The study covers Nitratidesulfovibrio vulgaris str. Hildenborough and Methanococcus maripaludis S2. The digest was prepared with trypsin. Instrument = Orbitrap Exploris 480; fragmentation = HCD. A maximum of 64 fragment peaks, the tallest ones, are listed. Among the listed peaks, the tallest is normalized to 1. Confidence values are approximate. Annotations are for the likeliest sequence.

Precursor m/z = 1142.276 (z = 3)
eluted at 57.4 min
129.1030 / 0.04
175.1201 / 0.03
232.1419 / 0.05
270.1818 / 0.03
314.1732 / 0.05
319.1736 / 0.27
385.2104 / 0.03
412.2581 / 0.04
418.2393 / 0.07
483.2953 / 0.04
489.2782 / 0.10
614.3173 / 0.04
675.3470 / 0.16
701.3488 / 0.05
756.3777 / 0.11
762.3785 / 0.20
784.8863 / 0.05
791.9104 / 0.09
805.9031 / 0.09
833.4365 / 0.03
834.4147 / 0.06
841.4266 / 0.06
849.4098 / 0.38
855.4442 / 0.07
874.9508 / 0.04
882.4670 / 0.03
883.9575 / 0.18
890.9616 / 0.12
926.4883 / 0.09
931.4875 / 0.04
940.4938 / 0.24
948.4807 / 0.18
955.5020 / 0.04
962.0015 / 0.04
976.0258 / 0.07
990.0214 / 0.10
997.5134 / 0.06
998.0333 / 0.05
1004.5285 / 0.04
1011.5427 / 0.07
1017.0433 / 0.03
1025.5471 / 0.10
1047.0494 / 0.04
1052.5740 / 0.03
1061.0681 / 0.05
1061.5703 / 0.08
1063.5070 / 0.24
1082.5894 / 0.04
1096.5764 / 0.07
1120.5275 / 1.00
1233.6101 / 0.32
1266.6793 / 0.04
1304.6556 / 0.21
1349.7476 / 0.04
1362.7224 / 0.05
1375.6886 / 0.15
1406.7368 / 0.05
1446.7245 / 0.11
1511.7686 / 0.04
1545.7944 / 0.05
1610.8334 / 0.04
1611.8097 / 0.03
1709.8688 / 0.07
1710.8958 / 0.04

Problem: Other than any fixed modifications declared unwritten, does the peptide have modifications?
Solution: No, none to report.

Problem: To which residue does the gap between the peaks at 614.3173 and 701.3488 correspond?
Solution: The gap equals 87.0315 and corresponds to serine (S), which has a residue mass of 87.0320.

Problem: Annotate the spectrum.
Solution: {"175.1201": "y1", "232.1419": "y2", "270.1818": "internal VGI", "314.1732": "b3", "319.1736": "y3", "385.2104": "b4", "418.2393": "y4", "489.2782": "y5", "614.3173": "b6", "675.3470": "y7", "701.3488": "b7", "756.3777": "b14++", "762.3785": "y8", "805.9031": "b15++", "849.4098": "y9", "855.4442": "b16++", "874.9508": "b17-H2O++", "883.9575": "b17++", "931.4875": "b18-H2O++", "940.4938": "b18++", "948.4807": "y10", "990.0214": "b19++", "1017.0433": "b20-NH3++", "1025.5471": "b20++", "1061.0681": "b21++", "1061.5703": "b21++ 13C", "1063.5070": "y11", "1096.5764": "b22++", "1120.5275": "y12", "1233.6101": "y13", "1304.6556": "y14", "1362.7224": "y28++", "1375.6886": "y15", "1446.7245": "y16", "1511.7686": "y31-H2O++", "1545.7944": "y17", "1709.8688": "b16"}

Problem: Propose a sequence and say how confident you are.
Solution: {"VVDATQSPEDVVRDVVGIVAAALGDVSSGEAVSGR": "90%"}

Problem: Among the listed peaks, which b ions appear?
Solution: b3, b4, b6, b7, b14, b15, b16, b17, b18, b19, b20, b21 and b22.

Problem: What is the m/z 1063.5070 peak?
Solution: The peak at m/z 1063.5070 comes from y11, that is, the last 11 residues (DVSSGEAVSGR), charge 1+.